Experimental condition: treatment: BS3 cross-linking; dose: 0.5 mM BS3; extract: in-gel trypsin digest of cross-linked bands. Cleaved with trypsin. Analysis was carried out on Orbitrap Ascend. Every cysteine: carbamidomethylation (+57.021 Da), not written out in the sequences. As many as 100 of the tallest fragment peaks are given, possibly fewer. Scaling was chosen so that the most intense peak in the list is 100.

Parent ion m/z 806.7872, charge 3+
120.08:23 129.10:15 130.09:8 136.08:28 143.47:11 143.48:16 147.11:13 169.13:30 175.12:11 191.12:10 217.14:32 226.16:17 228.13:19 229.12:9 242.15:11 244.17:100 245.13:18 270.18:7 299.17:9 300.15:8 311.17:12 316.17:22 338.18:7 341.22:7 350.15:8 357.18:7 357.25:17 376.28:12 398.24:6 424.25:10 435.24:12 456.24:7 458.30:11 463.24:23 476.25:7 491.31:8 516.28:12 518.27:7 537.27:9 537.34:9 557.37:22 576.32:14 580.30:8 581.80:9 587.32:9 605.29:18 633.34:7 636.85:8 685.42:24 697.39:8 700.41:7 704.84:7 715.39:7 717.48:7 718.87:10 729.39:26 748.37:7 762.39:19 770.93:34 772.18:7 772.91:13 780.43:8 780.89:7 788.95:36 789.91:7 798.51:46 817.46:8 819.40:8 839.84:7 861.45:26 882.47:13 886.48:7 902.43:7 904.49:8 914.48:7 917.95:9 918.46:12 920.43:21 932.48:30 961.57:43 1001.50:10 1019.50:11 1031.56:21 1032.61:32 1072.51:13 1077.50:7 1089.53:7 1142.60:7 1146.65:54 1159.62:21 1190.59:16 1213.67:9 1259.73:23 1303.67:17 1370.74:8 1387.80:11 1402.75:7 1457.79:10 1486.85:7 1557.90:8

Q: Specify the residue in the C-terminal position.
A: It is lysine (K).

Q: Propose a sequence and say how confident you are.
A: LMAFIGEVAVQLNAYIQVTIPK
Confidence: confident, 99%
Lower-ranked matches: none close

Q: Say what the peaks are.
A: 120.08 immonium F, 129.10 y1-H2O, 130.09 y1-NH3, 136.08 immonium Y, 147.11 y1, 217.14 a2, 226.16 y2-H2O, 228.13 int(VQ), 229.12 int(EV), 242.15 int(QL), 244.17 y2, 245.13 b2, 270.18 y5-H2O++, 299.17 int(AVQ), 300.15 int(IGE), 316.17 b3, 341.22 int(VQL), 350.15 int(MAF), 357.18 int(GEVA), 357.25 y3, 398.24 int(VAVQ), 435.24 a4, 458.30 y4, 463.24 b4, 476.25 int(AYIQ), 557.37 y5, 576.32 b5, 633.34 b6, 685.42 y6, 762.39 b7, 798.51 y7, 861.45 b8, 914.48 b9-H2O, 932.48 b9, 961.57 y8, 1031.56 b10, 1032.61 y9, 1146.65 y10, 1159.62 b11, 1259.73 y11, 1387.80 y12, 1457.79 b14, 1486.85 y13, 1557.90 y14

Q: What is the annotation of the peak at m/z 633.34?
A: m/z 633.34 is due to b6, that is, the first 6 residues (LMAFIG), charge 1+.

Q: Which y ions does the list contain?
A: y1, y2, y3, y4, y5, y6, y7, y8, y9, y10, y11, y12, y13 and y14.

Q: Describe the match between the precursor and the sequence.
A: The calculated value is m/z 806.7870, and the resulting error is +0.2 ppm.

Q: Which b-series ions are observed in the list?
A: b2, b3, b4, b5, b6, b7, b8, b9, b10, b11 and b14.